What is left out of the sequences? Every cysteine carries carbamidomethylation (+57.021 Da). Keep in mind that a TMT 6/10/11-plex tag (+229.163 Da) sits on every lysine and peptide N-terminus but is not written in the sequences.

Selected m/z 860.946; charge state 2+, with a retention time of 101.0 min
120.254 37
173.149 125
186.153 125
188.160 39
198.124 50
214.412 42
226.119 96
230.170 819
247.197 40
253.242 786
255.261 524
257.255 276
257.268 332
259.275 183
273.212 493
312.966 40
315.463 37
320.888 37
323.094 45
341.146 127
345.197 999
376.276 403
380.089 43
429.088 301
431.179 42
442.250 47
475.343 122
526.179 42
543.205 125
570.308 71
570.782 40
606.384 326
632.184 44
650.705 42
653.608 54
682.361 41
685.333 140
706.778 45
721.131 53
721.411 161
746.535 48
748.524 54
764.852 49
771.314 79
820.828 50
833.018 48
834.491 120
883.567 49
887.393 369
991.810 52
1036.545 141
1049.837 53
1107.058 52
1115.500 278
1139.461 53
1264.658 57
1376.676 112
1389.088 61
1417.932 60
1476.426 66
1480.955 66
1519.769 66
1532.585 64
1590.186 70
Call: DPQDSDIDMVK [very strong]
Share of listed intensity explained: 46%
Backbone bonds with an ion: 9 of 10
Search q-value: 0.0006
From protein: Vitellogenin domain-containing protein (A0A3Q2C9I7)
Residues: 549-559
Organism: Cyprinodon variegatus
Stretches of unproven order: S5-D6
Peak identities: 345.20 -> b1 | 230.17 -> tag ion | 376.28 -> y1 | 887.39 -> b6 | 606.38 -> y3 | 1115.50 -> b8 | 721.41 -> y4 | 1036.55 -> y7 | 685.33 -> b4 | 341.15 -> int(PQD) | 543.21 -> int(PQDSD) | 475.34 -> y2 | 834.49 -> y5 | 1376.68 -> y10 | 570.31 -> b3 | 442.25 -> b2 | 431.18 -> int(DSDI)

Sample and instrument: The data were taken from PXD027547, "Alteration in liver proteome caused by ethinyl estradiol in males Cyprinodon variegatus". The sample analysed here came from Cyprinodon variegatus. Protease for the digest: trypsin. Mass spectrometer used: LTQ Orbitrap Elite.